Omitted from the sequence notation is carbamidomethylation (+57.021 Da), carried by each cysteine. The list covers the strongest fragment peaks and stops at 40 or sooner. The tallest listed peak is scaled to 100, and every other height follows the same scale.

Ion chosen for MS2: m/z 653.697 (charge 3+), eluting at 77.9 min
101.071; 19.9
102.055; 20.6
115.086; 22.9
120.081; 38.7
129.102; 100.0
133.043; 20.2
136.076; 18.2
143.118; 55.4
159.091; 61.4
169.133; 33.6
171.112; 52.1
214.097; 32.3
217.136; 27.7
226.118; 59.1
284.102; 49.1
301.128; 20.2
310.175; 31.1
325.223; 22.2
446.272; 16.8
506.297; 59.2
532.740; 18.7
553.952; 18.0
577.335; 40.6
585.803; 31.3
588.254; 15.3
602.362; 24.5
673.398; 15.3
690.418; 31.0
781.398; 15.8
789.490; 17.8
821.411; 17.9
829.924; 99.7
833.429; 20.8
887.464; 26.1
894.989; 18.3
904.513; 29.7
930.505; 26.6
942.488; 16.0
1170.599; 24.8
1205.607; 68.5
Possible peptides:
1. VAEEKLGSQLDVLAPVKY (confidence 0.99)
Mods: none | Monoisotopic mass: 1958.0724 Da | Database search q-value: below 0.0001 | Precursor neutral mass: 1958.069 Da | Order not shown by the fragments: E3-Q9, P15-V16, K17-Y18
Peak annotations:
101.071; 19.9 Q immonium
102.055; 20.6 E immonium
115.086; 22.9 unknown
120.081; 38.7 unknown
129.102; 100.0 unknown
133.043; 20.2 unknown
136.076; 18.2 Y immonium
143.118; 55.4 a2
159.091; 61.4 unknown
169.133; 33.6 unknown
171.112; 52.1 b2
214.097; 32.3 unknown
217.136; 27.7 unknown
226.118; 59.1 unknown
284.102; 49.1 unknown
301.128; 20.2 unknown
310.175; 31.1 y2
325.223; 22.2 PVK internal
446.272; 16.8 unknown
506.297; 59.2 y4
532.740; 18.7 unknown
553.952; 18.0 unknown
577.335; 40.6 y5
585.803; 31.3 b11 2+
588.254; 15.3 unknown
602.362; 24.5 unknown
673.398; 15.3 unknown
690.418; 31.0 y6
781.398; 15.8 unknown
789.490; 17.8 y7
821.411; 17.9 unknown
829.924; 99.7 unknown
833.429; 20.8 unknown
887.464; 26.1 unknown
894.989; 18.3 y16 2+
904.513; 29.7 y8
930.505; 26.6 y17 2+
942.488; 16.0 b9
1170.599; 24.8 b11
1205.607; 68.5 unknown

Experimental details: The sample: material: tempeh; extract: SDS lysate, S-Trap tryptic peptides. Enzyme: trypsin. Instrument and fragmentation method: Orbitrap Exploris 480, HCD.